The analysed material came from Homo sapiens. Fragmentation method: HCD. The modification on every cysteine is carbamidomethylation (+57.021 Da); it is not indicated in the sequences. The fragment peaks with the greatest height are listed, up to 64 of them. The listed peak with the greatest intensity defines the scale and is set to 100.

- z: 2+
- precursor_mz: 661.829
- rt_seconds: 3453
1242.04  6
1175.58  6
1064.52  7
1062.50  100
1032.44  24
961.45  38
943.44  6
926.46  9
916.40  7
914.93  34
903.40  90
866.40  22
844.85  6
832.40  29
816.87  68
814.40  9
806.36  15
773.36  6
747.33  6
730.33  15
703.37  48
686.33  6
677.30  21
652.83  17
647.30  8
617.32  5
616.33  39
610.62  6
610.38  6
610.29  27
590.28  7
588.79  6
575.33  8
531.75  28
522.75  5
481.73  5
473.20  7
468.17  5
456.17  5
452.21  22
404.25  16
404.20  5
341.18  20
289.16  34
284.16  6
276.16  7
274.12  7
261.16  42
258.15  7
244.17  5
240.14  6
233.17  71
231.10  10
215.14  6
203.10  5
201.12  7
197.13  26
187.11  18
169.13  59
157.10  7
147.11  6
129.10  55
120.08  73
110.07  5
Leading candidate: FLTEESPDKEK
How sure: 0.99
Not ruled out: none
Modifications: none; Bonds covered: 9 of 10; Protein's organism: Homo sapiens; Neutral mass: 1321.643 Da; Order not fixed by the main ion series: P7-D8
Peak annotations: 120.08 (F immonium), 129.10 (y1-H2O), 147.11 (y1), 197.13 (int(LT-H2O)), 203.10 (int(TE-CO)), 215.14 (int(LT)), 231.10 (int(TE)), 233.17 (a2), 258.15 (y2-H2O), 261.16 (b2), 276.16 (y2), 341.18 (int(PDK)), 404.25 (y3), 522.75 (y9-H2O^2), 531.75 (y9^2), 616.33 (y5), 652.83 (prec-H2O^2), 686.33 (y6-NH3), 703.37 (y6), 814.40 (y7-H2O), 832.40 (y7), 943.44 (y8-H2O), 961.45 (y8), 1062.50 (y9), 1175.58 (y10)